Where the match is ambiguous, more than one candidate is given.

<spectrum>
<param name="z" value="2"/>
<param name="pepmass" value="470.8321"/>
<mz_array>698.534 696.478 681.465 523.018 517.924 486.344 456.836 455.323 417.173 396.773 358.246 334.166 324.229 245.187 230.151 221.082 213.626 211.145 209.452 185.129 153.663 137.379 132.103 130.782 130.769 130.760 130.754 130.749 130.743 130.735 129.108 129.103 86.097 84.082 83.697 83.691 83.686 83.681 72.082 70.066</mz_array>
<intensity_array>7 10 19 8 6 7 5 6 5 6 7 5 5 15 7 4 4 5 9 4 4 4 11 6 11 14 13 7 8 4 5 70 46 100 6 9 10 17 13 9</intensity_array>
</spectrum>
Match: KTKKPLLI
Probability correct: 98%
Modifications: none; Elemental formula: C45H85N11O10; Theoretical neutral mass: 939.6481 Da; Precursor mass error: +1.7 ppm; Explained intensity: 45%; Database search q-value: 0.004; Taxon: Homo sapiens; Observed mass: 939.650 Da
Annotation: 132.103 -> y1 | 245.187 -> y2 | 455.323 -> y4 | 230.151 -> b2 | 358.246 -> b3 | 486.344 -> b4 | 696.478 -> b6 | 396.773 -> b7-NH3(2+) | 324.229 -> int. PLL | 70.066 -> immonium P | 84.082 -> immonium K-NH3 | 86.097 -> immonium L/I

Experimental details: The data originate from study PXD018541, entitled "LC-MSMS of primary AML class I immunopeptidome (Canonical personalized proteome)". Sample source (organism): Homo sapiens. Sample conditions: material: leukemic blasts; clinical group: acute myeloid leukemia; extract: MHC class I peptides. The experiment did not involve protease digestion of the sample. For these measurements the instrument was Q Exactive HF.